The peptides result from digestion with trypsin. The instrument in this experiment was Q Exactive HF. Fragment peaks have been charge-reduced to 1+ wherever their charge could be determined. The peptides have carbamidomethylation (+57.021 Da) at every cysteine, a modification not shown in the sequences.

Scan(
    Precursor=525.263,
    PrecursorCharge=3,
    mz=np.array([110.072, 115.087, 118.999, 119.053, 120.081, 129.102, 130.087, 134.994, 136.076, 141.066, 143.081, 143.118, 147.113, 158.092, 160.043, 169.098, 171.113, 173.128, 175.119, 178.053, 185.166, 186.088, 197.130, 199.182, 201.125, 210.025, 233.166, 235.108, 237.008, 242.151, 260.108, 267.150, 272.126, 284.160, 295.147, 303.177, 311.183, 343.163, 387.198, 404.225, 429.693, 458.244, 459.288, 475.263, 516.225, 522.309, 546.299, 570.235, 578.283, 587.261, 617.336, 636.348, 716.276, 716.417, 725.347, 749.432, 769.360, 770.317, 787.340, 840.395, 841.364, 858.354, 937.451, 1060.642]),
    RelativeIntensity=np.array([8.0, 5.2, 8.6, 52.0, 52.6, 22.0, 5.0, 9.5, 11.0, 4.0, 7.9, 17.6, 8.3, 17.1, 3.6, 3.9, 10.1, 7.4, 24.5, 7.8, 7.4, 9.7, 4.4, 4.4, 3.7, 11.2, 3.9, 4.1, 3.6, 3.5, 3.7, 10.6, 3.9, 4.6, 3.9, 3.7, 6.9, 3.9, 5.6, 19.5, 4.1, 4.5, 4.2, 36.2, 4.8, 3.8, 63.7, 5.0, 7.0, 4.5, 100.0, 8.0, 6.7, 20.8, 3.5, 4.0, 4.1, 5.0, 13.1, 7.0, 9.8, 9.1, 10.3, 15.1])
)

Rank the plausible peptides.
NAMQAAEAAVAAATQR
Confidence in the match: very high

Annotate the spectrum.
int. AA-CO	115.087
int. AA	143.081
int. AV-CO	143.118
a2	158.092
int. AV	171.113
y1	175.119
b2	186.088
int. AAV	242.151
int. MQ	260.108
int. AAE	272.126
y2	303.177
int. AAEA	343.163
y3-NH3	387.198
y3	404.225
y4	475.263
b5	516.225
y5	546.299
b6-NH3	570.235
b6	587.261
y6	617.336
b8-NH3	770.317
b8	787.340

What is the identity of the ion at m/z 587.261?
That's b6 at m/z 587.261, in other words the first 6 residues (NAMQAA), charge 1+.